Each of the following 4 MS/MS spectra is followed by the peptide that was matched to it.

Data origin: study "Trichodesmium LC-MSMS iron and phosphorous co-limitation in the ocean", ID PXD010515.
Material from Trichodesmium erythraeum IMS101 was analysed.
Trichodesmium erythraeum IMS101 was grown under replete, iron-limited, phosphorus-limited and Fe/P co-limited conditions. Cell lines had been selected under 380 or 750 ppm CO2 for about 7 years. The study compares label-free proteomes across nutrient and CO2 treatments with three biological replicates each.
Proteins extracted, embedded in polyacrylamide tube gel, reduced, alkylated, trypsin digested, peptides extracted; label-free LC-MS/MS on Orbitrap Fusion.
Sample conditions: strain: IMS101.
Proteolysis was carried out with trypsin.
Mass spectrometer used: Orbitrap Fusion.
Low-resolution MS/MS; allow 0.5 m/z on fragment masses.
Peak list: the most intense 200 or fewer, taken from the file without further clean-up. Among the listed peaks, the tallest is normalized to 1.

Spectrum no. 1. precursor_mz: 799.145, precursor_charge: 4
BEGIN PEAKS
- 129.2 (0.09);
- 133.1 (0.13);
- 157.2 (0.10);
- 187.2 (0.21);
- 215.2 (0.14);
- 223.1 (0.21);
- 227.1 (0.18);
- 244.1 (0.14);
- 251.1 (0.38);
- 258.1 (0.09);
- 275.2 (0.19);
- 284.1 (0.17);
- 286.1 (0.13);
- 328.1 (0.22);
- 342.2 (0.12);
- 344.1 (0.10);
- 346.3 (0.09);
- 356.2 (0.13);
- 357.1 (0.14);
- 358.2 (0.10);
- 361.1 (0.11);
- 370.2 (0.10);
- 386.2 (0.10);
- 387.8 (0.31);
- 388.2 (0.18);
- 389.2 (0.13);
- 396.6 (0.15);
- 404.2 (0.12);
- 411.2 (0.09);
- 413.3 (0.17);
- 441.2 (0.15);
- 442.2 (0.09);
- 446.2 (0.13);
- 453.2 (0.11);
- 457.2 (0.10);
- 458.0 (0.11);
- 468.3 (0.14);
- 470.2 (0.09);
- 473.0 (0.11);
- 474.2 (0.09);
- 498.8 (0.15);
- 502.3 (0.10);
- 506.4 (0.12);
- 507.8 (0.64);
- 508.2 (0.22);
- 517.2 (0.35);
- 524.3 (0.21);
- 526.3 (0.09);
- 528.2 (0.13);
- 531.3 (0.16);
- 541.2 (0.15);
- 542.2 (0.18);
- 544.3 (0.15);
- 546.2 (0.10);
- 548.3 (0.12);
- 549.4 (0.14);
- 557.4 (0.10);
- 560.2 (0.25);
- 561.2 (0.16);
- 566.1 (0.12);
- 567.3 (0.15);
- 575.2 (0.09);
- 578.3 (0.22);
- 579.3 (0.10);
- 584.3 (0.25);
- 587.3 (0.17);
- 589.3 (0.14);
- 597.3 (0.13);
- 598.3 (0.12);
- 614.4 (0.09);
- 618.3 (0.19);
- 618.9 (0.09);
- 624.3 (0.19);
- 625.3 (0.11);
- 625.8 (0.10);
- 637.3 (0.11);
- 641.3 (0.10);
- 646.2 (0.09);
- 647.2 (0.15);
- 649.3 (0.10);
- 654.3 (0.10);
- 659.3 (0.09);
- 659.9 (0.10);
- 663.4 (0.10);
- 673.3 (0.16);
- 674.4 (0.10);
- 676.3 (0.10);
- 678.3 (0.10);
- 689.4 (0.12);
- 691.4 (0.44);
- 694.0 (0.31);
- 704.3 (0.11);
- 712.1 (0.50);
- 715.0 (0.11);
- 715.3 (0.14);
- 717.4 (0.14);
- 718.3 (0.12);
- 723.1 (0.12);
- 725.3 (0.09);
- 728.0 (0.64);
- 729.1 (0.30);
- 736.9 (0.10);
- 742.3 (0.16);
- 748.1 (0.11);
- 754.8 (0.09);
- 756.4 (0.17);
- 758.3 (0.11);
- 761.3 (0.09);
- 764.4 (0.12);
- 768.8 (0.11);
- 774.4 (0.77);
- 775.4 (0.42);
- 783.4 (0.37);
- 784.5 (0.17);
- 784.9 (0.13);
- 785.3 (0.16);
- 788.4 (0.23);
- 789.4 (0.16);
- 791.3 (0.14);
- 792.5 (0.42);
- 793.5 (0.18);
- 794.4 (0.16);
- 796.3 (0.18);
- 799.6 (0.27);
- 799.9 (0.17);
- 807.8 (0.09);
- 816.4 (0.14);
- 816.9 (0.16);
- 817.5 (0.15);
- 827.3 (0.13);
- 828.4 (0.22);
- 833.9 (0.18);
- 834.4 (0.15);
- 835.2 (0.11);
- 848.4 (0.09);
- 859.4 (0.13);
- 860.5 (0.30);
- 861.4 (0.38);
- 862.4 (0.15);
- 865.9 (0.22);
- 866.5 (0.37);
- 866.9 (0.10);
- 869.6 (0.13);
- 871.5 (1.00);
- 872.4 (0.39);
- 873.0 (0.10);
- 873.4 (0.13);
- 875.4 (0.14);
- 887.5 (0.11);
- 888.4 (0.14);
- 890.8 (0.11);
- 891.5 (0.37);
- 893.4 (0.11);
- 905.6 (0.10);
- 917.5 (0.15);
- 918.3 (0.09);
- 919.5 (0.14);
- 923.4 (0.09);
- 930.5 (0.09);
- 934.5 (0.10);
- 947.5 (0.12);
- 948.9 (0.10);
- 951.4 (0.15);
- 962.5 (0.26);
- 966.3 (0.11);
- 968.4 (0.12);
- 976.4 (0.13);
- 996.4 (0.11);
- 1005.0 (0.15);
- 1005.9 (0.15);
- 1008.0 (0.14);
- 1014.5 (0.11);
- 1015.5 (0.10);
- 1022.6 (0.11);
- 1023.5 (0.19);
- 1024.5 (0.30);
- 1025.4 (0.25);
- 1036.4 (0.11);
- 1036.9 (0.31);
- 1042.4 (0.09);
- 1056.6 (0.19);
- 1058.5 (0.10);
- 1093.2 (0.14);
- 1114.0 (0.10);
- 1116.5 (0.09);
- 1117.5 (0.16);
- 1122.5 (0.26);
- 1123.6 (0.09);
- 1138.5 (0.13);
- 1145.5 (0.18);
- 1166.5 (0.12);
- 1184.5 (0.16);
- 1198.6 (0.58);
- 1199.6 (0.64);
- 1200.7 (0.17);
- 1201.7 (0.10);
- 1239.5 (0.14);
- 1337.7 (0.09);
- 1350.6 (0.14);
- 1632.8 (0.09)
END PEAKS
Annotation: y2 (275.2), y3 (404.2), y4 (517.2), y6 (774.4), y6^2 (387.8), y7 (871.5), y9 (1056.6), y15^2 (865.9), y19^2 (1008.0), y20^2 (1036.9), y21^2 (1116.5), b2 (251.1), b5 (578.3), b6 (691.4), b7 (792.5), b8 (905.6), b9 (962.5), b10 (1122.5), b12^2 (618.9), b14 (1350.6), y2-NH3 (258.1), y3-H2O (386.2), y6-H2O (756.4), y10-H2O (1166.5), b5-H2O (560.2), b8-H2O (887.5), a2 (223.1), b5 isotope (579.3), y6 isotope (775.4), b7 isotope (793.5), y7 isotope (872.4), b10 isotope (1123.6)
Ranking:
1. HLPETITIGC[+57.0215]GGGGIVGM[+15.9949]NEQGKPQELEQK: high
Formula: C134H221N39O47S2 | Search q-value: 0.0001

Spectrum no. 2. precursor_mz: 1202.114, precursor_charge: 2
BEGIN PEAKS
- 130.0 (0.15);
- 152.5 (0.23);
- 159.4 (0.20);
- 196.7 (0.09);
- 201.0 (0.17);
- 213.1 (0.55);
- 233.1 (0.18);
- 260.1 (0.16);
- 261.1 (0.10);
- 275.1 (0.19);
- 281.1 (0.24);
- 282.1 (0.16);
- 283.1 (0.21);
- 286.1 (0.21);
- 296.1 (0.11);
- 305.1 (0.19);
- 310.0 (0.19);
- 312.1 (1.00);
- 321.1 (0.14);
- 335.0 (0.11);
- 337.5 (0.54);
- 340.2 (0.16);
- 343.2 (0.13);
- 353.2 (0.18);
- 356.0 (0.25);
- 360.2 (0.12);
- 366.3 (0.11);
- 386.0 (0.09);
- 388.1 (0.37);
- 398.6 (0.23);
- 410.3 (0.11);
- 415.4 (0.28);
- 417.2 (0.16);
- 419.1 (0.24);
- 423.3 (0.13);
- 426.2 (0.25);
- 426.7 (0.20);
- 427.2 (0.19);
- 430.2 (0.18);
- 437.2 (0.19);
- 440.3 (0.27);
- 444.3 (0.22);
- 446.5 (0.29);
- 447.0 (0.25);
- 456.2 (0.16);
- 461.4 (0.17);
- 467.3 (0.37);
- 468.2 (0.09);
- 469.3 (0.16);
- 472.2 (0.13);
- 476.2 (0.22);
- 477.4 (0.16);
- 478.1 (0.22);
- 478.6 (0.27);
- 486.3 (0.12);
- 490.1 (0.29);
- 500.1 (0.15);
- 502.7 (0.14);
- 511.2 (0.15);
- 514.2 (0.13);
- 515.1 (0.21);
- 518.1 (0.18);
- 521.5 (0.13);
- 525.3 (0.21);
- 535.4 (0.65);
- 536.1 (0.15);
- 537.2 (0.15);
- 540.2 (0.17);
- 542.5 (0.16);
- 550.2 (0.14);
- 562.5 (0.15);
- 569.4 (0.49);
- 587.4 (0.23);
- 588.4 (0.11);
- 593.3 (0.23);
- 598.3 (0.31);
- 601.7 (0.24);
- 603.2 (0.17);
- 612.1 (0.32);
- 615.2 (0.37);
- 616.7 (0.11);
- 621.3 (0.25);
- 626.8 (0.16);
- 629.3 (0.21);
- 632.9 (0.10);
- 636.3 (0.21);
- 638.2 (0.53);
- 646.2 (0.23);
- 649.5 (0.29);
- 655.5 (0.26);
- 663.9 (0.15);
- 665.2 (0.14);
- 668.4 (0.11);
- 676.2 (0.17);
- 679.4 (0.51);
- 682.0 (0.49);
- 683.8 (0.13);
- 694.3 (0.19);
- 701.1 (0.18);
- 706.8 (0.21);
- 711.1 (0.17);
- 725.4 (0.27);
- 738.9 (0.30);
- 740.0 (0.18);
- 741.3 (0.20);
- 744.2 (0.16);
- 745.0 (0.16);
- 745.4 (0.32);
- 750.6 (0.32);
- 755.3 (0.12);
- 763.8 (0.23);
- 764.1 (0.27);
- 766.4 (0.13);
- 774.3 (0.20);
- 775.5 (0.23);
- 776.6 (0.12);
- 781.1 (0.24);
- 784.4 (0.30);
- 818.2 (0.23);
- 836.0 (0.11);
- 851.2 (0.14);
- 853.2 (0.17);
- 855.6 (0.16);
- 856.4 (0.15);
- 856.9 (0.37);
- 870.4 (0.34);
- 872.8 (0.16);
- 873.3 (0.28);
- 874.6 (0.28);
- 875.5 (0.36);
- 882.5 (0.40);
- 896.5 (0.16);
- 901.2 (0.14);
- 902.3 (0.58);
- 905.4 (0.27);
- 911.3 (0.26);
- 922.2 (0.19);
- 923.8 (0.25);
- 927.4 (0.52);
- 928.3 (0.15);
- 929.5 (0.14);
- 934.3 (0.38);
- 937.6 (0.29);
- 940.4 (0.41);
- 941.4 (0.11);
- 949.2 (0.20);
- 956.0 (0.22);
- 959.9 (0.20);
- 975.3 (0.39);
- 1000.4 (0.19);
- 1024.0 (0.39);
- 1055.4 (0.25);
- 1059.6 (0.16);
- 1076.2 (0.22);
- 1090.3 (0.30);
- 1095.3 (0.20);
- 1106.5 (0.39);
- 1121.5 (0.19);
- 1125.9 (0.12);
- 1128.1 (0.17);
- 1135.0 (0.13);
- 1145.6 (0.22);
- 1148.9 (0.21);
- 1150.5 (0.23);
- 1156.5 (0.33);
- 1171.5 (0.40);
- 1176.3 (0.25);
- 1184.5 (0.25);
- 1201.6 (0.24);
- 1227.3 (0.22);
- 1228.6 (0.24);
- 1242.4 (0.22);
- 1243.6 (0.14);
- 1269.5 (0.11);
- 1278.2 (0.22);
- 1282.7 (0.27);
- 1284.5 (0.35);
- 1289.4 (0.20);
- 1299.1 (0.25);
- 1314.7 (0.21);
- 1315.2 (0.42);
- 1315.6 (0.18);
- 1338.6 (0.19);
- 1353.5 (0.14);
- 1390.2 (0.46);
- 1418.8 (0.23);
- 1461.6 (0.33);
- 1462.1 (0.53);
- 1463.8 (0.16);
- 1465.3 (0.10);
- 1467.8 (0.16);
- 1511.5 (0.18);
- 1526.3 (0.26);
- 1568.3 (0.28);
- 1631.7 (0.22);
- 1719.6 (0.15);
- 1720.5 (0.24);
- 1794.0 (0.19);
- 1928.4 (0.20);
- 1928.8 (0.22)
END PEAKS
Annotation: y4 (612.1), y5 (725.4), y7 (927.4), y8 (1055.4), y9 (1156.5), y11 (1314.7), y12 (1461.6), y14 (1631.7), y17 (1928.8), b2 (213.1), b3 (312.1), y7 isotope (928.3)
Ranking:
1. IVVYPLSGLFSATQAMINC[+57.0215]YR: fairly high
Formula: C109H171N27O30S2 | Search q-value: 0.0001

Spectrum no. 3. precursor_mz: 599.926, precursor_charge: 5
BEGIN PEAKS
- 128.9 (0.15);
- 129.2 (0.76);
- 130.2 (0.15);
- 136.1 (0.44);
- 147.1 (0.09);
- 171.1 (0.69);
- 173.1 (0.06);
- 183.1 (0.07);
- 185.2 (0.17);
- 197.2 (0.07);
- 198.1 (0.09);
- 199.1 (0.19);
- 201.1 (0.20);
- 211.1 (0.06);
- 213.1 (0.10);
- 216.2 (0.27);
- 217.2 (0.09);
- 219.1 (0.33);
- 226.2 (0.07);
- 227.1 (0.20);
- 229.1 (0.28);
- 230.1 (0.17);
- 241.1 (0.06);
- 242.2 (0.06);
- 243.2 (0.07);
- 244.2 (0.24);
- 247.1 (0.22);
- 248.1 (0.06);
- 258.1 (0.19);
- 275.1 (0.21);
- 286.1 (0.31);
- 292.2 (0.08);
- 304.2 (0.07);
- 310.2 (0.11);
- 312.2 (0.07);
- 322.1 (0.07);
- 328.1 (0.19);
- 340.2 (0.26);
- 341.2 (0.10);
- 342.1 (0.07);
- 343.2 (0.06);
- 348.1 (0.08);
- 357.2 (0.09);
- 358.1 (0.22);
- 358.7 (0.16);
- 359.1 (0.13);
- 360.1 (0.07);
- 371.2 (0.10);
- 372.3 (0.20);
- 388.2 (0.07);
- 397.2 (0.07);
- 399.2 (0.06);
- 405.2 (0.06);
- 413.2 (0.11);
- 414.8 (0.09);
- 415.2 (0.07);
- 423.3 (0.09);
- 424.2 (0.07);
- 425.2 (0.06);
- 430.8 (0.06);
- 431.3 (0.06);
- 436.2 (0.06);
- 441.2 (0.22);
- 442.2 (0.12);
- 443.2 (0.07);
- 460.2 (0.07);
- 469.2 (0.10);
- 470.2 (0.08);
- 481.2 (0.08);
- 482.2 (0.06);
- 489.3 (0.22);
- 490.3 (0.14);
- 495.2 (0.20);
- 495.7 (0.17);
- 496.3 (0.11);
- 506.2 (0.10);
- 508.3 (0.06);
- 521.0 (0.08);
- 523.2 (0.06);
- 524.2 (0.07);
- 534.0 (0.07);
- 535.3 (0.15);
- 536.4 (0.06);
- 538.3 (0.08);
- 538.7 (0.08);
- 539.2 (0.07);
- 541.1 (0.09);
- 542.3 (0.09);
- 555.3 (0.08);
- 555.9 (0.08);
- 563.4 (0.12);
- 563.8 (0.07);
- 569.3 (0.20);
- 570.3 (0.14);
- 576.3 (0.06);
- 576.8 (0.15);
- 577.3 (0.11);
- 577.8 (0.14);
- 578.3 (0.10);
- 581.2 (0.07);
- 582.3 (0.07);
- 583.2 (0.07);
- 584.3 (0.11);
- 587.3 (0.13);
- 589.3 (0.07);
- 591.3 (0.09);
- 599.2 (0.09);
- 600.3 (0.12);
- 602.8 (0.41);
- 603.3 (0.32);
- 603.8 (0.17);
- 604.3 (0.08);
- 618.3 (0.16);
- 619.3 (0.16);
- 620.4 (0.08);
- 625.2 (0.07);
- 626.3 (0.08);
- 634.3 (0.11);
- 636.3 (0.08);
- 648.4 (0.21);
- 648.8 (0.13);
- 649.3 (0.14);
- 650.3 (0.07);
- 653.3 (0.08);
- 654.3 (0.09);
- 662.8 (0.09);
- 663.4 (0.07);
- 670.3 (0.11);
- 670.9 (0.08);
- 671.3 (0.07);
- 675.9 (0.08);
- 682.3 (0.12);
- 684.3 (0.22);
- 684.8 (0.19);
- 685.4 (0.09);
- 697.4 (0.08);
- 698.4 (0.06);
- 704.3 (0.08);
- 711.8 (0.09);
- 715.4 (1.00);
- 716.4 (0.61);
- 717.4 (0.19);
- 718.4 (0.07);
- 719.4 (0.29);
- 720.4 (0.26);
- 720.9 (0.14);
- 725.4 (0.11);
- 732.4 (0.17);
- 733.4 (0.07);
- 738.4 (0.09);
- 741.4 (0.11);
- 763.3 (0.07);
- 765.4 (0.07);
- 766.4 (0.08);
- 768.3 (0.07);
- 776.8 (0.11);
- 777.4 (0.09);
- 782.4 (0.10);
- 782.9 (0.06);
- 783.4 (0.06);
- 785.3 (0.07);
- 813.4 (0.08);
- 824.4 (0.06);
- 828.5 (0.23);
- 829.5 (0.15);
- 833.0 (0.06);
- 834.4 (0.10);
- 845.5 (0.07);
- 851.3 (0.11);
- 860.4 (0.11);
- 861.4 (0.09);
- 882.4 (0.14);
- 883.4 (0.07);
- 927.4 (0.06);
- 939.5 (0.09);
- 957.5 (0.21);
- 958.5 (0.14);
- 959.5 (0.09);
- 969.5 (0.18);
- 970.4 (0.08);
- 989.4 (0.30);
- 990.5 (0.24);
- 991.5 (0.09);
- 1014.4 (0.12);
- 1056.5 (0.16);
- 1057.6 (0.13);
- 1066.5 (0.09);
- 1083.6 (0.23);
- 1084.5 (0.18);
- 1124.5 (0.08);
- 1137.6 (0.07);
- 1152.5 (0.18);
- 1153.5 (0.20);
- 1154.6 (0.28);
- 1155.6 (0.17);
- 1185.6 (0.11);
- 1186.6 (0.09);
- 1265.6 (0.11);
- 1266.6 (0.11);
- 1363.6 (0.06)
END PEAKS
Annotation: y1 (147.1), y2 (275.1), y3 (388.2), y4 (489.3), y5 (618.3), y6 (715.4), y7 (828.5), y8 (957.5), y9 (1056.5), b2 (216.2), b5 (555.3), b6 (626.3), b7 (697.4), b8 (834.4), b11^2 (602.8), y1-H2O (129.2), b2-H2O (198.1), y10 or y20^2 (1185.6), immonium Y (136.1), y6 isotope (716.4), y7 isotope (829.5), y8 isotope (958.5)
Ranking:
1. SKPEIAAHLQEYLTTQEVELPETLKK: high
Formula: C134H219N33O44 | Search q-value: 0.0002

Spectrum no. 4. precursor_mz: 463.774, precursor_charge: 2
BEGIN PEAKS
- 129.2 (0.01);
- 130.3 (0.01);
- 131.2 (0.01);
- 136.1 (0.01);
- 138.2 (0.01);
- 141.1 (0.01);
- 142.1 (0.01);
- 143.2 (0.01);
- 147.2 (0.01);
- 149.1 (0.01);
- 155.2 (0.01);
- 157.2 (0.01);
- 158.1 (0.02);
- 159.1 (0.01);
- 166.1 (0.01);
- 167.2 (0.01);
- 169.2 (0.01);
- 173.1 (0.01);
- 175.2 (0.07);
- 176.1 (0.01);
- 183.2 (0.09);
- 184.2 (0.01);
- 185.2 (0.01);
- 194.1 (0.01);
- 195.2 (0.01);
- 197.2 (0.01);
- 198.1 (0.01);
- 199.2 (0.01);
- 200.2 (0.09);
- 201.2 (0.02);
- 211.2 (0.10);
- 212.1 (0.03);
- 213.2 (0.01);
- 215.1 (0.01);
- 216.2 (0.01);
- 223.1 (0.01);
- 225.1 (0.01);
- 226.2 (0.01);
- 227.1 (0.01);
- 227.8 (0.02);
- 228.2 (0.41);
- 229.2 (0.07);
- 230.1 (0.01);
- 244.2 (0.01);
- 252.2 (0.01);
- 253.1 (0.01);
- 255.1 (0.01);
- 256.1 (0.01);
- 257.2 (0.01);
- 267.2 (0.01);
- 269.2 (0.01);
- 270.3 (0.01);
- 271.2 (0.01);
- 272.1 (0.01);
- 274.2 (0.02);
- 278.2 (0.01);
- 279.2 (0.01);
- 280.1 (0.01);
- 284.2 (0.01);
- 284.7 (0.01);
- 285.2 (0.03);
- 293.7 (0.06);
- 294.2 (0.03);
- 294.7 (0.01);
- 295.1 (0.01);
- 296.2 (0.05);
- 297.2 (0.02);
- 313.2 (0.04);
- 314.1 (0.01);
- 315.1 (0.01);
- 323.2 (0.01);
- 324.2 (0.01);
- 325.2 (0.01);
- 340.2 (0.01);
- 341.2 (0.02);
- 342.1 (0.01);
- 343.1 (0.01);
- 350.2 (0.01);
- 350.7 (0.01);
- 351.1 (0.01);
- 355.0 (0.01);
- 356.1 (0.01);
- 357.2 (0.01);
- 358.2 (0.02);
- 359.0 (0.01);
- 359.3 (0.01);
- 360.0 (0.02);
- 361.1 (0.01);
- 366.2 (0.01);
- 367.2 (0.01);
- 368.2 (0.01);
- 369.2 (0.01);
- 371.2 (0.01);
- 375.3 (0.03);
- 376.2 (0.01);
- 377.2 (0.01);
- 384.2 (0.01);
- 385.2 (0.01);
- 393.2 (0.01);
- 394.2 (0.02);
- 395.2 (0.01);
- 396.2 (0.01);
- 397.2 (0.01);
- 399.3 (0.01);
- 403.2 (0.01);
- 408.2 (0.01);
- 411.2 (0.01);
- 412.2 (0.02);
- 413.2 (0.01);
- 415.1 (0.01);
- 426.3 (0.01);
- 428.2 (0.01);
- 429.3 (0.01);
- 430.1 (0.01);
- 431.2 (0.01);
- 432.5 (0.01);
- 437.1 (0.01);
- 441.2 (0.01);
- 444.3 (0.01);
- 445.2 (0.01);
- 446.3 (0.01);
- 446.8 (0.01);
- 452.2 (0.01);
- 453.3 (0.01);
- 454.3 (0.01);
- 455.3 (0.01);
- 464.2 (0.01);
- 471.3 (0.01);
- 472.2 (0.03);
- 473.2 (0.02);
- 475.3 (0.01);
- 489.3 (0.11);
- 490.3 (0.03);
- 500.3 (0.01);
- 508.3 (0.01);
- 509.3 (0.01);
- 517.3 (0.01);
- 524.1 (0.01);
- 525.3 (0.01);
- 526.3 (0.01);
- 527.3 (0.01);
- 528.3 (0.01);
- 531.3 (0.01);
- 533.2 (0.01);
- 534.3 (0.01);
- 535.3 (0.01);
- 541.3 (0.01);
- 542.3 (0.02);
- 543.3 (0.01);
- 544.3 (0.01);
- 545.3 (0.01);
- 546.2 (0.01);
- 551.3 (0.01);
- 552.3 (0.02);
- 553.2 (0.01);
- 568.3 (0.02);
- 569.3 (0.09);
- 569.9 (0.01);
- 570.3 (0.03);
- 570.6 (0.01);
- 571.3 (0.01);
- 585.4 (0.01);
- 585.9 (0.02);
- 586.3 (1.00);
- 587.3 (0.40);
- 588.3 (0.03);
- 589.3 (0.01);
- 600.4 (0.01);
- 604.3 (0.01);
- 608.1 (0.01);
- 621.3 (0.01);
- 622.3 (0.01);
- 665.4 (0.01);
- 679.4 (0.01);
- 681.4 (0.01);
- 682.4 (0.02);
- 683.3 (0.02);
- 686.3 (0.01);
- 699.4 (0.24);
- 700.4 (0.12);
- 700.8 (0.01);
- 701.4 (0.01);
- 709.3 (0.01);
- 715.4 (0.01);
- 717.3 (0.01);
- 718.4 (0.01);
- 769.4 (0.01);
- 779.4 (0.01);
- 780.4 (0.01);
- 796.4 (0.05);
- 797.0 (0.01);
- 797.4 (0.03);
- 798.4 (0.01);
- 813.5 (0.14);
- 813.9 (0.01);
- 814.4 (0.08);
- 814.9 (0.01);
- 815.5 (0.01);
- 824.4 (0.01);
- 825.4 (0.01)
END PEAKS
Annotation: y1 (175.2), y2 (274.2), y3 (375.3), y4 (489.3), y5 (586.3), y5^2 (293.7), y6 (699.4), y7 (813.5), b2 (228.2), b3 (341.2), b5 (552.3), y4-NH3 (472.2), y5-H2O (568.3), y5-NH3 (569.3), y6-NH3 (682.4), y7-NH3 (796.4), b2-NH3 (211.2), a2 (200.2), a3 (313.2), y3 isotope (376.2), y4 isotope (490.3), b5 isotope (553.2), y5 isotope (587.3), y6 isotope (700.4)
Ranking:
1. LNLPNTVR: high
Formula: C40H71N13O12 | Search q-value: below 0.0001